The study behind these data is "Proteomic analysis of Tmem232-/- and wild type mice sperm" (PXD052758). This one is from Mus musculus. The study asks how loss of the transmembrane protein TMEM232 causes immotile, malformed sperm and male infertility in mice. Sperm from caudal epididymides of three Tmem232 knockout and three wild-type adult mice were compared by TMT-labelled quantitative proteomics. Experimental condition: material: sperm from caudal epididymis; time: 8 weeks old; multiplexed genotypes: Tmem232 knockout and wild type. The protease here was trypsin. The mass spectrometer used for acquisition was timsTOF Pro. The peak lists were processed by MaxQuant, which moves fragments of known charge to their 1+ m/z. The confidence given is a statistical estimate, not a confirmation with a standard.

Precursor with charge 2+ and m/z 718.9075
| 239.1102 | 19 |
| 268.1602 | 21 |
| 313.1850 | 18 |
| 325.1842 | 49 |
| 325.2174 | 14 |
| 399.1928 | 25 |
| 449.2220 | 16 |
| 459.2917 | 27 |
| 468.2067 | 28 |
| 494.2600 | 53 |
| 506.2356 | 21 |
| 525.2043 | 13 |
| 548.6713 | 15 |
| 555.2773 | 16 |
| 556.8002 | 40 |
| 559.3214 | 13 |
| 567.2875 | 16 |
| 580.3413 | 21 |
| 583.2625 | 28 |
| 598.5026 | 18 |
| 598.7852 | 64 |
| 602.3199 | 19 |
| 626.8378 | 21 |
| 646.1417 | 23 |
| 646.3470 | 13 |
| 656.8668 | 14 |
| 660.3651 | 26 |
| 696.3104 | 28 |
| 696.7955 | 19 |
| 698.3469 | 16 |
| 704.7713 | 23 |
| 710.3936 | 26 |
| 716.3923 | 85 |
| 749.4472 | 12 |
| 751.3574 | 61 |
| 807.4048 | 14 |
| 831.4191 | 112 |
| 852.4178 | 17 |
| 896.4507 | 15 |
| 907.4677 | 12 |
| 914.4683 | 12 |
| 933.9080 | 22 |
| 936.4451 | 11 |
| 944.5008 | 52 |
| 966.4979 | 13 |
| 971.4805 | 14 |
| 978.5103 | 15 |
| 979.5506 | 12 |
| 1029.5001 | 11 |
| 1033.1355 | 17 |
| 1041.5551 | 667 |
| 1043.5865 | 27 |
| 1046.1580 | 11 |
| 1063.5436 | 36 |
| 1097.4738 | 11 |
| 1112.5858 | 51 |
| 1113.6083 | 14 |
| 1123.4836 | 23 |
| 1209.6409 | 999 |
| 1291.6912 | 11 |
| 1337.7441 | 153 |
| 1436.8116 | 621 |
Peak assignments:
m/z 459.2917: y4
m/z 716.3923: y6
m/z 831.4191: y7
m/z 944.5008: y8
m/z 1041.5551: y9
m/z 1112.5858: y10
m/z 556.8002: y10 2+
m/z 1209.6409: y11
m/z 1337.7441: y12
m/z 660.3651: y12-H2O 2+
m/z 710.3936: p-NH3 2+
m/z 1436.8116: p
m/z 313.1850: internal-PSK
m/z 494.2600: internal-PAPID
Sequence: VKPAPIDQEPSKK
Certainty: high
Mods: none | Monoisotopic mass: 1435.8035 Da | Error: -2.1 ppm | Intensity explained: 75% | From protein: Serine--tRNA ligase, cytoplasmic (Sars1, P26638) | Precursor neutral mass: 1435.800 Da | Specificity: one end was not made by the enzyme | Stretches of unproven order: Q8-E9, P10-K13